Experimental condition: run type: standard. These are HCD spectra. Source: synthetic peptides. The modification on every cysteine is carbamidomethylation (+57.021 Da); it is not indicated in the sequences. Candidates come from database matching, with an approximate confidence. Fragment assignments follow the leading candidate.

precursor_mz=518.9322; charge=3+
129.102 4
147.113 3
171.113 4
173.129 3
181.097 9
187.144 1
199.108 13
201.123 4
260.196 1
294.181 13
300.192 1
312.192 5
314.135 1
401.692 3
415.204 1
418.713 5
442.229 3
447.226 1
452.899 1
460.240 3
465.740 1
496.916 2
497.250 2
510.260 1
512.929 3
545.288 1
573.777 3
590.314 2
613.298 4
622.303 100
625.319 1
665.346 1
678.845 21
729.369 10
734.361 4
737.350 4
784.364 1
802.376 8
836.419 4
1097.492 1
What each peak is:
  129.102 y1-H2O
  147.113 y1
  171.113 a2
  181.097 b2-H2O
  199.108 b2
  294.181 b3-H2O
  312.192 b3
  314.135 internal-PSE
  401.692 y7^2
  415.204 y11^3
  442.229 y4-H2O
  452.899 y12^3
  460.240 y4
  465.740 y8^2
  512.929 prec-H2O^3
  573.777 y10^2
  613.298 y11-H2O^2
  622.303 y11^2
  625.319 b6
  678.845 y12^2
  729.369 y13^2
  784.364 y7-H2O
  802.376 y7
Proposed sequence: PTIPSEKPNMPSEK, probability 0.99
Formula: C67H111N17O23S | Error: -0.8 ppm | Share of listed intensity explained: 84% | Bonds covered: 8 of 13 | Stretches of unproven order: S5-E6, P8-M10, P11-E13